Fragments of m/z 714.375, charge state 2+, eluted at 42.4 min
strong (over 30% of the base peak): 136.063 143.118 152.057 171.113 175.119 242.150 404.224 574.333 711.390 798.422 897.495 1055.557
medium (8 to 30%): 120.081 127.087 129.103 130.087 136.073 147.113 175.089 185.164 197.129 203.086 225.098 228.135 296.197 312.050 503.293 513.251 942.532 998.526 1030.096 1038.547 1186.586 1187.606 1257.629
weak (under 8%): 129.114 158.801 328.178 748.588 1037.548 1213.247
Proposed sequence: GLAMGTVSHAVGTAR [0.99]
Chemical formula: C59H102N20O19S
Calculated monoisotopic mass: 1426.7351 Da
Intensity explained: 71%
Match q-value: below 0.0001
Protein's organism: Proteus mirabilis
Neutral mass: 1426.735 Da
Residues the ladder does not order: G1-L2, G12-A14
Peak identities: 129.114 Imm-R, 143.118 a2, 171.113 b2, 175.089 int. AM-CO, 175.119 y1, 203.086 int. AM, 225.098 int. SH, 228.135 int. AVG, 242.150 b3, 404.224 y4, 503.293 y5, 513.251 b6-H2O, 574.333 y6, 711.390 y7, 798.422 y8, 897.495 y9, 998.526 y10, 1037.548 y11-H2O, 1055.557 y11, 1186.586 y12, 1257.629 y13

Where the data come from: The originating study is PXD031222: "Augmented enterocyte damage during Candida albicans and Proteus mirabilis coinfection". Species listed for the study: Candida albicans and Proteus mirabilis HI4320. Recorded for this sample: strain: HI4320; medium: KBM cell culture medium; treatment: none (unconditioned medium); time: 5 h. Proteins were subjected to digestion with trypsin. These spectra were measured on Q Exactive HF.